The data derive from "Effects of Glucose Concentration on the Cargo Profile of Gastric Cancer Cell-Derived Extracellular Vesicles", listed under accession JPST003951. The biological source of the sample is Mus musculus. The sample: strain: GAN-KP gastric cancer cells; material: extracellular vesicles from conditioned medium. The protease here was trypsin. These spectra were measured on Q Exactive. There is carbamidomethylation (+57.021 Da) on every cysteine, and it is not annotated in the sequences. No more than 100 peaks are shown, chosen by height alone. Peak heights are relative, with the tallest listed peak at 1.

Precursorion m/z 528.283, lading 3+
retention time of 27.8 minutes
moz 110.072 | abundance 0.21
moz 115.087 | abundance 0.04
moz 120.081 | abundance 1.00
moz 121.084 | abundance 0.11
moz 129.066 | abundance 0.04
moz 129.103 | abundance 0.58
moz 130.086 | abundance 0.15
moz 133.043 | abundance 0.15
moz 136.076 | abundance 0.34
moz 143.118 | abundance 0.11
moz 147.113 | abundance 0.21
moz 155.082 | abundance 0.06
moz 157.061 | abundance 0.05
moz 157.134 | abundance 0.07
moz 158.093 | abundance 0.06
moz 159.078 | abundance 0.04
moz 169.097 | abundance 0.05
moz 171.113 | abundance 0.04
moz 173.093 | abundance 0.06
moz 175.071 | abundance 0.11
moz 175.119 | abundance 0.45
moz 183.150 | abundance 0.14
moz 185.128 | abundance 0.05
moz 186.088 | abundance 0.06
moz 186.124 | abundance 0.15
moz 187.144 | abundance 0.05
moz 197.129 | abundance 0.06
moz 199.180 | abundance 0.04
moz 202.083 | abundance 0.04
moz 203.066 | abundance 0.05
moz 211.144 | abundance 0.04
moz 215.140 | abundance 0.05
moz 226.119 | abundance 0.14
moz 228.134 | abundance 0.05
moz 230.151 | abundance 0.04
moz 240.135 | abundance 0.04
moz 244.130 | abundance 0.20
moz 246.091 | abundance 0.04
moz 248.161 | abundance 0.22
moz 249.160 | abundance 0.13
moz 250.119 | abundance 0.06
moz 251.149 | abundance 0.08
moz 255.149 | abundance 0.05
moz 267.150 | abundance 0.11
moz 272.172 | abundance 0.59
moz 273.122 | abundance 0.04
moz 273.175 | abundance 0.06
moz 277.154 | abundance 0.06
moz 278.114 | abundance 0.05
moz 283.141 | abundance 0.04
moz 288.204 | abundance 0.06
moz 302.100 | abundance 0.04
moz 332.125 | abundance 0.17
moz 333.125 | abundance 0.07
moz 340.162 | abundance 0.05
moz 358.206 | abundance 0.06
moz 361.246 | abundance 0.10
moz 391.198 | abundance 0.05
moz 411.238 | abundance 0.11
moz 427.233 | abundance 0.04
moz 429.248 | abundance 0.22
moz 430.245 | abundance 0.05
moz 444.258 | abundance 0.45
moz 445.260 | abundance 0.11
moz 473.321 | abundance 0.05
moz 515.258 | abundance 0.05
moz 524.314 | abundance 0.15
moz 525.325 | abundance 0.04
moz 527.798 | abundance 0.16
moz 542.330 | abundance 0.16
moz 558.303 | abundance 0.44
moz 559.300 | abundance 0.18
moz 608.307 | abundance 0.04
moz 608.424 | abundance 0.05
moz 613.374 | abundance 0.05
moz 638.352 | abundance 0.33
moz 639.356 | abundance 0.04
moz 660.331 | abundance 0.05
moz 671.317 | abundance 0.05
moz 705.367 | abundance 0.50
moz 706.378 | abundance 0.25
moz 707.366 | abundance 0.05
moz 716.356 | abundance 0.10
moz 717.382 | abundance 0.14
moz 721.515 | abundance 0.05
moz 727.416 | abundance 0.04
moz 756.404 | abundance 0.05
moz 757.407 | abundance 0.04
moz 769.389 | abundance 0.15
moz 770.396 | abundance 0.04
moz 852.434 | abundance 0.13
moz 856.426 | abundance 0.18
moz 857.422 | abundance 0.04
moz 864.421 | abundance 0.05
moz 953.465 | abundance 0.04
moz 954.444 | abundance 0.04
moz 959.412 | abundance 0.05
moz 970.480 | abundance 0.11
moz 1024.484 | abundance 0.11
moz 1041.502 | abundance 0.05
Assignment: GKTAAIANSMNYLTK 0.99
Modifications: none | Elemental formula: C68H115N19O22S | Bond coverage: 12 of 14 | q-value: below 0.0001 | Source protein: UDP-glucose:glycoprotein glucosyltransferase 1 (Uggt1, Q6P5E4) | Species: Mus musculus | Precursor neutral mass: 1581.827 Da
Fragment matches:
y1 147.113
y2 248.161
y3 361.246
y4 524.314
y5 638.352
y6 769.389
y7 856.426
y8 970.480
y9 1041.502
b2 186.124
b4 358.206
b5 429.248
b6 542.330
b7 613.374
b8 727.416
y1-H2O 129.103
y1-NH3 130.086
y2-H2O 230.151
y9-NH3 1024.484
b2-NH3 169.097
b5-H2O 411.238
internal TAA-H2O 226.119
internal TAA 244.130
internal ANS 273.122
internal NSM 333.125
internal NYL 391.198
Imm-Y 136.076
y5 iso1 639.356
y6 iso1 770.396
y7 iso1 857.422
Likely co-fragmented peptide: DSFFNPATR/2 at m/z 527.75, with y1 175.119, b2 203.066, y4 444.258, y5 558.303, y6 705.367, y7 852.434